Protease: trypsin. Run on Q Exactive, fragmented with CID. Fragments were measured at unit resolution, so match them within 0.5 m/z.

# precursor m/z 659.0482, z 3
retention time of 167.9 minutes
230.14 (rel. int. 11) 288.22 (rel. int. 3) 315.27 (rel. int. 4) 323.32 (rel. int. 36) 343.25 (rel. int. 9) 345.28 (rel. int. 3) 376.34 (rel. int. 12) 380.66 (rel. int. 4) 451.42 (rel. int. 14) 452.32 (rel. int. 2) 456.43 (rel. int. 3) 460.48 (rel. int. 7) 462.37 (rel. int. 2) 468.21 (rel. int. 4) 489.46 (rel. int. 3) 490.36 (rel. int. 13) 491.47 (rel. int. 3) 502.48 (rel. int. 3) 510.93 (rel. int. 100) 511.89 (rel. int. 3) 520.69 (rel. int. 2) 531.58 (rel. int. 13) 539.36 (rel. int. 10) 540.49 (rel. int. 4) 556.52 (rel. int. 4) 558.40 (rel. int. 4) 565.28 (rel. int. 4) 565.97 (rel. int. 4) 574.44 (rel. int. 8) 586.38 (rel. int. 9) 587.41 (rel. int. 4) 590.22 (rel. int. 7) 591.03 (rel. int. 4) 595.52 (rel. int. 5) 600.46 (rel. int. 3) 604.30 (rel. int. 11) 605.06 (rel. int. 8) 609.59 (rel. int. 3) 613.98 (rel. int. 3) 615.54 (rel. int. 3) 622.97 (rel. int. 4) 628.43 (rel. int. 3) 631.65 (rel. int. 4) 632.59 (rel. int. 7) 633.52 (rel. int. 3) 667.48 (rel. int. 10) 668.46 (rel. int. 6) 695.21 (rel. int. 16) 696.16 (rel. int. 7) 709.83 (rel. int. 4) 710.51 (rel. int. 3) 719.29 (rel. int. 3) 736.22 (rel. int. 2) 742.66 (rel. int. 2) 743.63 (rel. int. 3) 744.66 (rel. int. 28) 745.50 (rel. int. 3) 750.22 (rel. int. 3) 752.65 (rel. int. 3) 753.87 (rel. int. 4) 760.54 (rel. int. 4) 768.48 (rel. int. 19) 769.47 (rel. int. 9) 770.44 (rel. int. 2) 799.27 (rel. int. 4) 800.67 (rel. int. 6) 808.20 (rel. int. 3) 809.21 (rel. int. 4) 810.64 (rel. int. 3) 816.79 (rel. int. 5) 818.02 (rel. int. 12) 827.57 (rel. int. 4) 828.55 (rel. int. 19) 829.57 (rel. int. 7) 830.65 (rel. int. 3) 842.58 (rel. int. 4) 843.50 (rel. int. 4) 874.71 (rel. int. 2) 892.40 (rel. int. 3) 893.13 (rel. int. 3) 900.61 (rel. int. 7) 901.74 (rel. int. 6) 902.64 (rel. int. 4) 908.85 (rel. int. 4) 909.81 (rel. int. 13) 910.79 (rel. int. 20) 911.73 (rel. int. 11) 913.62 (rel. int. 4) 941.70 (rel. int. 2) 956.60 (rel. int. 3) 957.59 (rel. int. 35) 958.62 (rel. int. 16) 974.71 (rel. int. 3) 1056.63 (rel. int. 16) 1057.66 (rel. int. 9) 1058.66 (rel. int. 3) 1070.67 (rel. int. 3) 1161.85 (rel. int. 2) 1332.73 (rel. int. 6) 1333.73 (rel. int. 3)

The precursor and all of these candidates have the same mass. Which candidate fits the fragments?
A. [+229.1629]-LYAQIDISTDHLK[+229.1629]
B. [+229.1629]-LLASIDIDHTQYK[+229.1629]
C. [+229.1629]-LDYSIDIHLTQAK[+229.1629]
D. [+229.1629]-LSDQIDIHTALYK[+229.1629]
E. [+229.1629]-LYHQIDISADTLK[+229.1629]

B = [+229.1629]-LLASIDIDHTQYK[+229.1629].

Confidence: 0.98
Ion assignments:
510.93 y6^2+
768.48 y4
376.34 y1
604.30 b9^2+
667.48 y3
539.36 y2
343.25 b1
586.38 a4
769.47 y4 isotope
668.46 y3 isotope
842.58 b6
760.54 y11^2+
540.49 y2 isotope
315.27 a1
456.43 b2
1070.67 b8